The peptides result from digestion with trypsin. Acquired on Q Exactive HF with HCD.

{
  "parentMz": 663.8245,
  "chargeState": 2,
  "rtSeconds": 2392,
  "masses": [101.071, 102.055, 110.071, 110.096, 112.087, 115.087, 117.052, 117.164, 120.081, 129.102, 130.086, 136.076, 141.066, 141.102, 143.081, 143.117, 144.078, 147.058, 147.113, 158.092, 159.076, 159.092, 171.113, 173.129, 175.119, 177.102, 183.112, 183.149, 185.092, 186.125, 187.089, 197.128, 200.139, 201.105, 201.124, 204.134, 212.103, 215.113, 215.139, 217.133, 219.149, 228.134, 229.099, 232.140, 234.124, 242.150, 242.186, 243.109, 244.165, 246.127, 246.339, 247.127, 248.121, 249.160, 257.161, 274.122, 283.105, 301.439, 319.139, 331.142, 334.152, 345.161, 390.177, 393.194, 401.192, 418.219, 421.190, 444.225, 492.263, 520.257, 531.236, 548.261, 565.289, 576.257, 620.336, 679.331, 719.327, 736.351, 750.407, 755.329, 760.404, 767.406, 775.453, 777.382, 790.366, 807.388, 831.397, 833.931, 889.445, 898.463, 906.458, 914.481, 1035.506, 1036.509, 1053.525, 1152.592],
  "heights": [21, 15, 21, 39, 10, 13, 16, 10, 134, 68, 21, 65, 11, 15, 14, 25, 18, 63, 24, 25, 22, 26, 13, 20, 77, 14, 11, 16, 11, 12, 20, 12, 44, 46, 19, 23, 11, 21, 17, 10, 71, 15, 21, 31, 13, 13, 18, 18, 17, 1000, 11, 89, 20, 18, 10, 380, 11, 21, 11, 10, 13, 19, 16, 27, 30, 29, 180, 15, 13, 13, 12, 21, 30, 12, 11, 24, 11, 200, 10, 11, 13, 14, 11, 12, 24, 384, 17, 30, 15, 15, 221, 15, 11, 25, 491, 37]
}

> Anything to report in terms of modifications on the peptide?
Yes, this peptide has carbamylation on the N-terminus.

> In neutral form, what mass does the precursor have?
1325.634 Da, the result of (m/z minus 1.00728) times 2.

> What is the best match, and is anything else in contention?
[+43.0058]-MVFVAGNFWGR [good, 85%]

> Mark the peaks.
{"112.087": "R-NH3 immonium", "120.081": "F immonium", "143.117": "internal VA-CO", "147.058": "a1", "158.092": "y1-NH3", "159.092": "W immonium", "171.113": "internal VA", "175.119": "y1", "215.113": "y2-NH3", "228.134": "internal VAG", "232.140": "y2", "243.109": "internal AGN", "246.127": "a2", "274.122": "b2", "319.139": "internal GNF", "334.152": "internal FW", "390.177": "internal AGNF", "393.194": "a3", "401.192": "y3-NH3", "418.219": "y3", "421.190": "b3", "492.263": "a4", "520.257": "b4", "548.261": "y4-NH3", "565.289": "y4", "679.331": "y5", "719.327": "y6-NH3", "736.351": "y6", "790.366": "y7-NH3", "807.388": "y7", "906.458": "y8", "1036.509": "y9-NH3", "1053.525": "y9", "1152.592": "y10"}

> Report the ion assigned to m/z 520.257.
mz=520.257; ion=b4; description=the first 4 residues (MVFV), charge 1+

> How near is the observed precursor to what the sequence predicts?
The m/z calculates to 663.8242, so the error is +0.4 ppm.

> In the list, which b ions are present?
b2, b3 and b4.